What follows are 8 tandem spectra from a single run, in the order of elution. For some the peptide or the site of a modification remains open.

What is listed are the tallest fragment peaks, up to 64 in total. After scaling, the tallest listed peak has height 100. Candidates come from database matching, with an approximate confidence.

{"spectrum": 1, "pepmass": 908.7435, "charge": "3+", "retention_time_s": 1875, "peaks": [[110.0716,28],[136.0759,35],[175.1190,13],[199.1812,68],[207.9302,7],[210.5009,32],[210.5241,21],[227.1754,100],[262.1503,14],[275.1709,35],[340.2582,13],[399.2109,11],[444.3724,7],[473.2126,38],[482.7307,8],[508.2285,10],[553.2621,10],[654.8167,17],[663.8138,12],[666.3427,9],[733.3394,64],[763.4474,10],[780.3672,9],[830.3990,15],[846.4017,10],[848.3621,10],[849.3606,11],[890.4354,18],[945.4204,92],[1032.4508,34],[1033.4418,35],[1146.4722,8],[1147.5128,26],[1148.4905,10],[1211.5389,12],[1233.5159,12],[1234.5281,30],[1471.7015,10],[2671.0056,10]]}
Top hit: ILIYHTHGC[+57.0215]ETYSNSPDGNYHSR isolated at M+3 - 0.98
Marked peaks:
- 175.12: y1
- 262.15: y2
- 399.21: y3
- 733.34: y6
- 848.36: y7
- 945.42: y8
- 473.21: y8++
- 1032.45: y9
- 1233.52: y11
- 227.18: b2
- 340.26: b3
- 199.18: a2
- 110.07: imm H
- 136.08: imm Y
- 849.36: y7 iso1
- 1234.53: y11 iso1

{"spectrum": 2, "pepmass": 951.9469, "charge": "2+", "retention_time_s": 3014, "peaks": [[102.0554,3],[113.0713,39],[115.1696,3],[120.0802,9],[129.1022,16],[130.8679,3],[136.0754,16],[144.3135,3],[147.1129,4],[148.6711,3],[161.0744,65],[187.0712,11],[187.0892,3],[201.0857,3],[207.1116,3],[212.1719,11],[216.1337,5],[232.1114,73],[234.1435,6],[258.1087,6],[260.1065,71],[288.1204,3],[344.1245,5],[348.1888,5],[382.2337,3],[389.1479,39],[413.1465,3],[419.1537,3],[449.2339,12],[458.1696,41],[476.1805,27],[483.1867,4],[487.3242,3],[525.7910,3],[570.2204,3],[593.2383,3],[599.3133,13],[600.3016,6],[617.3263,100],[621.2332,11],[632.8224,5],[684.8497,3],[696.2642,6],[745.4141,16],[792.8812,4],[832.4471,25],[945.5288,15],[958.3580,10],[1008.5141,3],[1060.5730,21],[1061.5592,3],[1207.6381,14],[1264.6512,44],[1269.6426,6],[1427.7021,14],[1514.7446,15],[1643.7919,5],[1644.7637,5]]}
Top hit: [+57.0215]-MAESYGFDISKPATNSK - 0.75; or something else - 0.25
Marked peaks:
- 147.11: y1
- 234.14: y2
- 348.19: y3
- 449.23: y4
- 617.33: y6
- 745.41: y7
- 832.45: y8
- 945.53: y9
- 1060.57: y10
- 1207.64: y11
- 1264.65: y12
- 632.82: y12++
- 1427.70: y13
- 1514.74: y14
- 1643.79: y15
- 260.11: b2
- 389.15: b3
- 476.18: b4
- 696.26: b6
- 958.36: b8
- 129.10: y1-H2O
- 216.13: y2-H2O
- 599.31: y6-H2O
- 600.30: y6-NH3
- 458.17: b4-H2O
- 621.23: b5-H2O
- 161.07: a1
- 232.11: a2
- 201.09: int AE
- 288.12: int AES
- 483.19: int YGFD
- 102.06: imm E
- 120.08: imm F
- 136.08: imm Y

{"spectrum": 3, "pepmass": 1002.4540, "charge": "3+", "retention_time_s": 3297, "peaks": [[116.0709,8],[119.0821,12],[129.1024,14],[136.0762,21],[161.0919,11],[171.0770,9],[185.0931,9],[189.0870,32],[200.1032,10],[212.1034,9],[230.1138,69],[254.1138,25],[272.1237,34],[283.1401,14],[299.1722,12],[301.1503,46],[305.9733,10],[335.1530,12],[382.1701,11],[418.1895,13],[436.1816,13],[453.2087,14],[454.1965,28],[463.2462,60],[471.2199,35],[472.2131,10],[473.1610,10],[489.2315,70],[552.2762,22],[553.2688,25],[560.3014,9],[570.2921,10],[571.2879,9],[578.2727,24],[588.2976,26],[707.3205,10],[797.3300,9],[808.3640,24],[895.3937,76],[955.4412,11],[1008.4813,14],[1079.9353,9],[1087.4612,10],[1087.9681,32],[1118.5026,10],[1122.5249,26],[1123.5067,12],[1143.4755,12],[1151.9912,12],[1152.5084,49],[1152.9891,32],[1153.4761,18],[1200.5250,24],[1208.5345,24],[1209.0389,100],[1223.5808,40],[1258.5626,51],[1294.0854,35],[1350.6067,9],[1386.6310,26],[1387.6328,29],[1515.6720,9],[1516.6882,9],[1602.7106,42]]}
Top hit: STTQAVIENN[+0.9840]DEVSEYTNLSTEDC[+57.0215]RK isolated at M+1 - 0.45; or STTQAVIEN[+0.9840]NDEVSEYTNLSTEDC[+57.0215]RK isolated at M+1 - 0.40; or something else - 0.15
Marked peaks under the best match:
- 463.25: y3
- 578.27: y4
- 707.32: y5
- 808.36: y6
- 895.39: y7
- 1008.48: y8
- 1122.52: y9
- 1223.58: y10
- 1386.63: y11
- 1515.67: y12
- 1602.71: y13
- 1087.97: y18++
- 1209.04: y20++
- 1258.56: y21++
- 1294.09: y22++
- 189.09: b2
- 418.19: b4
- 489.23: b5
- 588.30: b6
- 129.10: y1-H2O
- 1143.48: y19-H2O++
- 1200.53: y20-NH3++
- 171.08: b2-H2O
- 272.12: b3-H2O
- 471.22: b5-H2O
- 472.21: b5-NH3
- 570.29: b6-H2O
- 161.09: a2
- 560.30: a6
- 200.10: int QA
- 212.10: int TQ-H2O
- 230.11: int TQ
- 283.14: int TQA-H2O
- 299.17: int QAV
- 301.15: int TQA
- 136.08: imm Y
- 1387.63: y11 iso1
- 1516.69: y12 iso1

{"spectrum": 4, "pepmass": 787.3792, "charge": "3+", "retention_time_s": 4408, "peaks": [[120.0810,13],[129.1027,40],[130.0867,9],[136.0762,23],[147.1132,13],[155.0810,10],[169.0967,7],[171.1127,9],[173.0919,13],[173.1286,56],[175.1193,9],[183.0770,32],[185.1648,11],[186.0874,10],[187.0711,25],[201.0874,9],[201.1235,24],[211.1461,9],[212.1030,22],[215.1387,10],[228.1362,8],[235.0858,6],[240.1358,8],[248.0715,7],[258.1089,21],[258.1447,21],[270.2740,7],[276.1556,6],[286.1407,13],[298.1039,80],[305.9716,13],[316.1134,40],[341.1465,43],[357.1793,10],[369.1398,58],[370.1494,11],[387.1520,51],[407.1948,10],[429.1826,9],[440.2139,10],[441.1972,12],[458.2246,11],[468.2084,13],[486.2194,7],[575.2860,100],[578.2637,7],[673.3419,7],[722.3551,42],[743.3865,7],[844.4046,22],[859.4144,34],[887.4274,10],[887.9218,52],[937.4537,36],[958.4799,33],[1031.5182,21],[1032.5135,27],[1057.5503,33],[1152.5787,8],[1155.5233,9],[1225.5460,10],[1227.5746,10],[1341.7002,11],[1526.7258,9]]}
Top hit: EADAVVSC[+57.0215]GQ[+0.9840]GNLVVHFPAMEK isolated at M+1 - 0.65; or EADAVVSC[+57.0215]GQGN[+0.9840]LVVHFPAMEK isolated at M+1 - 0.20; or something else - 0.15
Marked peaks under the best match:
- 147.11: y1
- 276.16: y2
- 407.19: y3
- 575.29: y5
- 722.36: y6
- 859.41: y7
- 958.48: y8
- 1057.55: y9
- 1341.70: y12
- 844.40: y15++
- 887.92: y16++
- 937.45: y17++
- 201.09: b2
- 316.11: b3
- 387.15: b4
- 486.22: b5
- 129.10: y1-H2O
- 130.09: y1-NH3
- 258.14: y2-H2O
- 183.08: b2-H2O
- 298.10: b3-H2O
- 369.14: b4-H2O
- 468.21: b5-H2O
- 173.09: a2
- 458.22: a5
- 169.10: int PA
- 171.11: int AV
- 187.07: int AD
- 228.14: int NL
- 248.07: int SC[+57.0215]
- 258.11: int ADA
- 286.14: int DAV
- 357.18: int ADAV
- 429.18: int PAME
- 120.08: imm F

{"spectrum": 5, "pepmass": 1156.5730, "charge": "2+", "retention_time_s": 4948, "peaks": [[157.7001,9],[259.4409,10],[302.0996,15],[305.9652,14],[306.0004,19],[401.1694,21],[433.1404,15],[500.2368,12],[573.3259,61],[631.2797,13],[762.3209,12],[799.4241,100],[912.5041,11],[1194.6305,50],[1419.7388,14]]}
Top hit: MDGEVVMIQNPANLPEPSEIK isolated at M+1 - 0.90
Marked peaks:
- 573.33: y5
- 799.42: y7
- 912.50: y8
- 1194.63: y11
- 433.14: b4
- 631.28: b6
- 762.32: b7
- 1419.74: y13-NH3
- 302.10: int DGE
- 401.17: int DGEV

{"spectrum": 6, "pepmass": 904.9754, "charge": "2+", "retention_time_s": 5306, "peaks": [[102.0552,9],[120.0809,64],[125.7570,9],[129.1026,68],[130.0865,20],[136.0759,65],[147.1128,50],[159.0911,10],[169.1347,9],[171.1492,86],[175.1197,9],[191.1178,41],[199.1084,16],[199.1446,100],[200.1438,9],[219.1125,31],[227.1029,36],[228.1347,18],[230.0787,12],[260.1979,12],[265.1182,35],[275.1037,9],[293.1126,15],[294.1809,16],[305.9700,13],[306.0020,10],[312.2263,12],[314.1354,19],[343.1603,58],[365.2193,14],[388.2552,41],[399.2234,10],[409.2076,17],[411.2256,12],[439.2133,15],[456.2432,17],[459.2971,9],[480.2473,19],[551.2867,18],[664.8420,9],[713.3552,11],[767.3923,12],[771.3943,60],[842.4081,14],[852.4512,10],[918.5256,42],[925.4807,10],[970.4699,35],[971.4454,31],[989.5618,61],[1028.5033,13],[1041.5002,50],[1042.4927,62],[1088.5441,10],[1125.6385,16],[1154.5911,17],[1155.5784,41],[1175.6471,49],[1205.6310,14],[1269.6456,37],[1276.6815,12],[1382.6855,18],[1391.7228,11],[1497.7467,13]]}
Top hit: VVINDLLAEQYAN[+0.9840]AFK - 0.99
Marked peaks:
- 147.11: y1
- 294.18: y2
- 365.22: y3
- 480.25: y4
- 551.29: y5
- 842.41: y7
- 971.45: y8
- 1042.49: y9
- 1155.58: y10
- 1497.75: y13
- 199.14: b2
- 312.23: b3
- 129.10: y1-H2O
- 130.09: y1-NH3
- 171.15: a2
- 343.16: int IND
- 456.24: int INDL
- 102.06: imm E
- 120.08: imm F
- 136.08: imm Y

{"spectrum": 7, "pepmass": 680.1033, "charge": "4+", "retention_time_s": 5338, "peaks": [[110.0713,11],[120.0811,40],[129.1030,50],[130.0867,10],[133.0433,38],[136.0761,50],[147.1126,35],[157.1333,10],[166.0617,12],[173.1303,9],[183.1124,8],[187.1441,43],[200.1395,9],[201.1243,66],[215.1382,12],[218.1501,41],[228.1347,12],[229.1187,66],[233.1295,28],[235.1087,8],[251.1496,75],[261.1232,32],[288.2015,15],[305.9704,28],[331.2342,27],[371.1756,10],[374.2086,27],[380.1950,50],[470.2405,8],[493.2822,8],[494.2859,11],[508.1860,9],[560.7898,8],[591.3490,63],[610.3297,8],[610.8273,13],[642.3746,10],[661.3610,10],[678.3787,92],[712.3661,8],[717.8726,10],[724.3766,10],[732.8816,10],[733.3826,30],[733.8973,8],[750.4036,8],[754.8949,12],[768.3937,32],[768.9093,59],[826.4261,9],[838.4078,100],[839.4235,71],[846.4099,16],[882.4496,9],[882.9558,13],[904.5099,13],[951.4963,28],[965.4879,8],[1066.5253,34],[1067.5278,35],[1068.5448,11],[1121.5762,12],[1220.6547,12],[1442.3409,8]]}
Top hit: LHEIKEPC[+57.0215]LVTSGAIDLC[+57.0215]SPYIAK isolated at M+3 - 0.99
Marked peaks:
- 147.11: y1
- 218.15: y2
- 331.23: y3
- 591.35: y5
- 678.38: y6
- 838.41: y7
- 951.50: y8
- 1066.53: y9
- 251.15: b2
- 380.20: b3
- 493.28: b4
- 750.40: b6
- 560.79: b9++
- 610.33: b10++
- 732.88: b13++
- 768.39: b14++
- 882.45: b16++
- 129.10: y1-H2O
- 130.09: y1-NH3
- 200.14: y2-H2O
- 201.12: y2-NH3
- 661.36: y6-NH3
- 733.38: b6-NH3
- 724.38: b13-NH3++
- 229.12: int ID
- 233.13: int PY-CO
- 261.12: int PY
- 371.18: int PC[+57.0215]L
- 374.21: int PYI
- 470.24: int PC[+57.0215]LV
- 508.19: int C[+57.0215]SPY
- 110.07: imm H
- 133.04: imm C(cam)
- 136.08: imm Y
- 610.83: b10++ iso1
- 882.96: b16++ iso1
- 1067.53: y9 iso1

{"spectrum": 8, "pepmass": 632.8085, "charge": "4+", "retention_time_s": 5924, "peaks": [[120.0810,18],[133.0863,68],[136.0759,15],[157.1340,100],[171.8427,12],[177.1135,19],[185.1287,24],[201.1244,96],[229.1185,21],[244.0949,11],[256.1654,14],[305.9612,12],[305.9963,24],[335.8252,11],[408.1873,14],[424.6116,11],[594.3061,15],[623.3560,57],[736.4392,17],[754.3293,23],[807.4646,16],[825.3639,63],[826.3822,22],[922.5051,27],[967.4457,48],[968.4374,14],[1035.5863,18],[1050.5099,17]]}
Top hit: AIAMGADAVAIASSALM[+15.9949]AAAC[+57.0215]QQYR isolated at M+1 - 0.50; or AIAM[+15.9949]GADAVAIASSALMAAAC[+57.0215]QQYR isolated at M+1 - 0.35
The peaks do not settle the modification site.
Marked peaks under the best match:
- 594.31: y4
- 754.33: y5
- 825.36: y6
- 967.45: y8
- 185.13: b2
- 256.17: b3
- 157.13: a2
- 244.09: int GAD
- 136.08: imm Y

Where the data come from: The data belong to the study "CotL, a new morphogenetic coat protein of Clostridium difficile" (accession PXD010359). The origin of the sample is Clostridioides difficile 630. Enzyme: trypsin. Data were collected with HCD fragmentation on Q Exactive HF.